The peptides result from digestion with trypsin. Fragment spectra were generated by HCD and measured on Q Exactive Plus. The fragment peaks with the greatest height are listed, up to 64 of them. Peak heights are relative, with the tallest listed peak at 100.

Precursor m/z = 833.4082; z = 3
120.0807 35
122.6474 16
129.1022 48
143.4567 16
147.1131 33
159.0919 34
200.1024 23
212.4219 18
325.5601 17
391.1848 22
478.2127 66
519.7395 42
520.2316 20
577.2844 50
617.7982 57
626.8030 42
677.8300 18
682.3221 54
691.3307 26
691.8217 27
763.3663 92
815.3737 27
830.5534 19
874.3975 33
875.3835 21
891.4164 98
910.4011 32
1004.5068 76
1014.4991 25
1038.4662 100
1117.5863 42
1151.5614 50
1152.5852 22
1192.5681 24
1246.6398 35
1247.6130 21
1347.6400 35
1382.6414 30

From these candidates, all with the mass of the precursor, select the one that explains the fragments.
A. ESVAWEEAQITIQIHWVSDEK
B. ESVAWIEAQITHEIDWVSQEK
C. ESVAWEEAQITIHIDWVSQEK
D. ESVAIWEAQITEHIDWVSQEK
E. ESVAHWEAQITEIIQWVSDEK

Candidate E. The b and y ion matches total 5 for A, 4 for B, 3 for C, 4 for D and 15 for E.

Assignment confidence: 99%
Fragment annotation:
ion	m/z
y1 +K	147.1131
y3 +DE	391.1848
y4 +S	478.2127
y5 +V	577.2844
y6 +W	763.3663
y7 +Q	891.4164
y8 +I	1004.5068
y9 +I	1117.5863
y10 +E	1246.6398
b8	910.4011
b9 +Q	1038.4662
b9++	519.7395
b10 +I	1151.5614
b11++ +T	626.8030
b12++ +E	691.3307
y1-H2O	129.1022
y7-NH3	874.3975
b11-H2O++	617.7982
b12-H2O++	682.3221
AQ internal	200.1024
immonium W	159.0919